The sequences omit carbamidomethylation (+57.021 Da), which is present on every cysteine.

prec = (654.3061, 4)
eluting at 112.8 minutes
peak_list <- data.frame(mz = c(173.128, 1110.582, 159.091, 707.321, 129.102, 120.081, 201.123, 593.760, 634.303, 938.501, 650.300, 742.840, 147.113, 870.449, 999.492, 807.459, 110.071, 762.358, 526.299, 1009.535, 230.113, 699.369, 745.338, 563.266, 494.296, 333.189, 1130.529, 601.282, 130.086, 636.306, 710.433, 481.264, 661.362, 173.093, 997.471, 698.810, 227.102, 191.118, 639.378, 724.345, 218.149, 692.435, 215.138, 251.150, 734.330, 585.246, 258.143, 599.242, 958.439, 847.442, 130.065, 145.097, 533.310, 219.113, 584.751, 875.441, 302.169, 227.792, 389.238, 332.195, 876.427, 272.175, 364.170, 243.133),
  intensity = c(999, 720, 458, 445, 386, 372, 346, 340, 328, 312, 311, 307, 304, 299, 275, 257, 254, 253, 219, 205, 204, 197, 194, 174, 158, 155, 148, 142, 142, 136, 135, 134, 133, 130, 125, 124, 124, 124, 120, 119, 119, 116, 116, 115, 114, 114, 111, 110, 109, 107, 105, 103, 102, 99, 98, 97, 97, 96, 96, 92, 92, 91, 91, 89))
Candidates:
#1 KPDRDDWESGLNAMECALHLEK (confident, 99%)
Mods: only the fixed ones; Calculated mass: 2613.1952 Da; Precursor mass error: +0.0 ppm; Bond coverage: 11 of 21; Protein: Ferritin heavy chain (Fth1, P09528); Residues: 88-109; Species: Mus musculus; Observed mass: 2613.195 Da; Stretches of unproven order: K1-D6, W7-G10, C16-A17, L20-E21
Peak annotations: 159.09 = Imm-W, 707.32 = b(12)++, 129.10 = y(1)-H2O+, 593.76 = b(10)++, 650.30 = b(11)++, 742.84 = b(13)++, 147.11 = y(1)+, 870.45 = y(7)+, 999.49 = y(8)+, 110.07 = Imm-H, 526.30 = y(4)+, 1130.53 = y(9)+, 601.28 = y(10)++, 130.09 = y(1)-NH3+, 698.81 = b(12)-NH3++, 639.38 = y(5)+, 734.33 = b(13)-NH3++, 585.25 = b(10)-NH3++, 258.14 = y(2)-H2O+, 599.24 = internal-PDRDD, 584.75 = b(10)-H2O++, 389.24 = y(3)+, 364.17 = b(6)++

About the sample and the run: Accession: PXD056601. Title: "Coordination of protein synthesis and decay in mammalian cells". Sample source (organism): Mus musculus. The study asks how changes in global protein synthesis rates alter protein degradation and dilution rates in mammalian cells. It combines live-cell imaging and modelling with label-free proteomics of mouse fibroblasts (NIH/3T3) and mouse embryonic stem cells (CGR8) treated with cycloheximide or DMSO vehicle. Digestion was done with trypsin. Setup: Orbitrap Exploris 480, HCD.